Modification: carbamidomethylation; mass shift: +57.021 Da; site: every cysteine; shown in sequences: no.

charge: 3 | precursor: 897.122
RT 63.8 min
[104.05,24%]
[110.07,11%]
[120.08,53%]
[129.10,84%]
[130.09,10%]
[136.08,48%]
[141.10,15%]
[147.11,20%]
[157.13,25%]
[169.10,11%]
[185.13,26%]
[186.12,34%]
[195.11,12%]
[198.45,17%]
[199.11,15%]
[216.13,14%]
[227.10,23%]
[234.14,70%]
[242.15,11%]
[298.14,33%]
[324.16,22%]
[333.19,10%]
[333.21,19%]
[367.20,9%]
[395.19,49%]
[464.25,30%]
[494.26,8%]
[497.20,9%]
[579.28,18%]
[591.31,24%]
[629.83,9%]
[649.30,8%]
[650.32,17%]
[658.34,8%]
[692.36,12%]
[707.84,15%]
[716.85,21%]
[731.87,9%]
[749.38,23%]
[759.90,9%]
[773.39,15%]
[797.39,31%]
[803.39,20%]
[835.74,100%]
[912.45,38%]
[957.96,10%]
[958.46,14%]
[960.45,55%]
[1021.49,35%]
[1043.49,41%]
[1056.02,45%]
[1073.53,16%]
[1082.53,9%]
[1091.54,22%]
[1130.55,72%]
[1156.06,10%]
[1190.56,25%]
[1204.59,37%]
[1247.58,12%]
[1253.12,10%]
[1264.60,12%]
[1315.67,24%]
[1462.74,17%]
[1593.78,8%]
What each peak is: 104.05 Imm-M | 120.08 Imm-F | 129.10 y1-H2O | 130.09 y1-NH3 | 136.08 Imm-Y | 141.10 internal AP-CO | 147.11 y1 | 157.13 a2 | 169.10 internal AP | 185.13 b2 | 186.12 internal GK | 195.11 internal PP | 199.11 internal PE-CO | 216.13 y2-H2O | 227.10 internal PE | 234.14 y2 | 298.14 internal PEA | 324.16 internal PPE | 333.19 internal FGK | 333.21 y3 | 395.19 internal APPE | 464.25 y4 | 494.26 internal PEAPV | 497.20 internal YFAD | 579.28 y5 | 591.31 internal PPEAPV | 629.83 y11 2+ | 649.30 internal PVTGYM | 650.32 y6 | 658.34 y12 2+ | 731.87 y13 2+ | 797.39 y7 | 803.39 y22 3+ | 835.74 y23 3+ | 957.96 y17 2+ | 958.46 y17 2+ M+1 | 960.45 y8 | 1073.53 y9 | 1082.53 y20-H2O 2+ | 1091.54 y20 2+ | 1130.55 y10 | 1156.06 y21 2+ | 1204.59 y22 2+ | 1253.12 y23 2+ | 1315.67 y12 | 1462.74 y13 | 1593.78 y14
ID: IAPPEAPVTGYMFGKGIYFADMVSK - high, 99%
Formula: C126H189N27O34S2
Intensity explained: 78%
Bond coverage: 19 of 24
Source protein: Poly [ADP-ribose] polymerase 1 (PARP1, P09874)
Protein positions: 879-903
Protein's organism: Homo sapiens
Neutral mass: 2688.344 Da
Stretches of unproven order: I1-A2, A6-V8, T9-Y11

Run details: Species sampled: Homo sapiens. The digest was prepared with trypsin. Frag. method: HCD.